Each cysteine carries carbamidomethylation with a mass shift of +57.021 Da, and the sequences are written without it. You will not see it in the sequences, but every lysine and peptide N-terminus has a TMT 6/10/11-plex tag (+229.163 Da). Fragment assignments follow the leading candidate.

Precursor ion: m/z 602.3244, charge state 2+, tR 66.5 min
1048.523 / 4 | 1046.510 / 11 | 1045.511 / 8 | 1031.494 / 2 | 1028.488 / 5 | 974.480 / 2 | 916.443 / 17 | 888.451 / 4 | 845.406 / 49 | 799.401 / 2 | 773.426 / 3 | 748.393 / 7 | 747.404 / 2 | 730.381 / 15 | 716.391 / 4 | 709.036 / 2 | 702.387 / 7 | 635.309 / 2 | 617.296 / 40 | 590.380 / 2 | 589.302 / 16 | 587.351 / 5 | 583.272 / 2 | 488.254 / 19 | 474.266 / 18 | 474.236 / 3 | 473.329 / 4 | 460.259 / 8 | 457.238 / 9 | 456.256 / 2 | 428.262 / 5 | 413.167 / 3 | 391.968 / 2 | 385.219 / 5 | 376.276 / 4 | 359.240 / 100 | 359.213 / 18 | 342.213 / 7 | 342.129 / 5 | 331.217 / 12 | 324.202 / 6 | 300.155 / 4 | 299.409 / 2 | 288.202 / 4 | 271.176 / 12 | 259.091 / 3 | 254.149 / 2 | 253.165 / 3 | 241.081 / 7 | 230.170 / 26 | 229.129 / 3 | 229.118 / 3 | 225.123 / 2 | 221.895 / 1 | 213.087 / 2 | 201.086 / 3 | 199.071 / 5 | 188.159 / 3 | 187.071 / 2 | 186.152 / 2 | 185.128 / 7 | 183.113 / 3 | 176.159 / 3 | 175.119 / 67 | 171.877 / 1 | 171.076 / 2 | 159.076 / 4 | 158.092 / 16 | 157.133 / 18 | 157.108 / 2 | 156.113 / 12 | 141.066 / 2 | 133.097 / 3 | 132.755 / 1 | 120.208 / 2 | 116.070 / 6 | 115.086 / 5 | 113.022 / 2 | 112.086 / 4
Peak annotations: 175.119 is y1 | 288.202 is y2 | 359.240 is y3 | 474.266 is y4 | 587.351 is y5 | 716.391 is y6 | 359.213 is b1 | 488.254 is b2 | 617.296 is b3 | 730.381 is b4 | 845.406 is b5 | 916.443 is b6 | 157.108 is y1-H2O | 158.092 is y1-NH3 | 271.176 is y2-NH3 | 342.213 is y3-NH3 | 456.256 is y4-H2O | 457.238 is y4-NH3 | 331.217 is a1 | 460.259 is a2 | 589.302 is a3 | 702.387 is a4 | 888.451 is a6 | 157.133 is AI-CO internal | 159.076 is N(deam)A-CO internal | 185.128 is AI internal | 187.071 is N(deam)A internal | 229.118 is LN(deam) internal | 241.081 is EE-H2O internal | 259.091 is EE internal | 300.155 is LN(deam)A internal | 112.086 is R-NH3 immonium | 230.170 is intact tag
Sequences that fit:
- EEELN(deam)AIR | 0.99
PTMs: deamidation on N5; Monoisotopic mass: 1202.6346 Da; Error: -0.3 ppm; Backbone bonds with an ion: 7 of 7; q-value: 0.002; Species: Homo sapiens

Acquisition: The sample material stems from Homo sapiens. Sample details: strain: MIA PaCa-2; material: cells. The protease used was trypsin. Spectra from Q Exactive.